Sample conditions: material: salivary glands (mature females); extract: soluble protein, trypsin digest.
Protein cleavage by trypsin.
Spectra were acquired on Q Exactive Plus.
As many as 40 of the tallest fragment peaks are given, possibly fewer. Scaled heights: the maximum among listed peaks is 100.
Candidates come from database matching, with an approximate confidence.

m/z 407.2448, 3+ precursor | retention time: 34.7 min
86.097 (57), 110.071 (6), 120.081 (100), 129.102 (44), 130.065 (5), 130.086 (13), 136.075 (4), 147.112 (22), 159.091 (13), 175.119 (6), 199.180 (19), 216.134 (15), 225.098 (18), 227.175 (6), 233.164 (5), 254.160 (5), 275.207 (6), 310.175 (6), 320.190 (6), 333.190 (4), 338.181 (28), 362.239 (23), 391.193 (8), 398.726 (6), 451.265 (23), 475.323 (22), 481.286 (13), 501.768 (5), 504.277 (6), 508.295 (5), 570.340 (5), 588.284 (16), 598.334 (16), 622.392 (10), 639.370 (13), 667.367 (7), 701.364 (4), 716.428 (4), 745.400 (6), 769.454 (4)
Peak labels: L/I immonium = 86.097, H immonium = 110.071, F immonium = 120.081, y(1)-H2O = 129.102, y(1)-NH3 = 130.086, y(1) = 147.112, LL-CO internal = 199.180, SK internal = 216.134, b(2) = 225.098, LL internal = 227.175, y(2) = 275.207, b(3) = 338.181, y(3) = 362.239, b(4) = 451.265, y(4) = 475.323, a(5) = 570.340, b(5) = 598.334, y(5) = 622.392, b(6) = 745.400, y(6) = 769.454
Hits: {"SHLLFFLSKK": "99%"}
Modifications: none
Chemical formula: C60H94N14O13
Precursor mass error: +0.1 ppm
Matched intensity: 76%
Bond coverage: 8 of 9
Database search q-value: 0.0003
Measured neutral mass: 1218.713 Da
Order taken from the database: S1-H2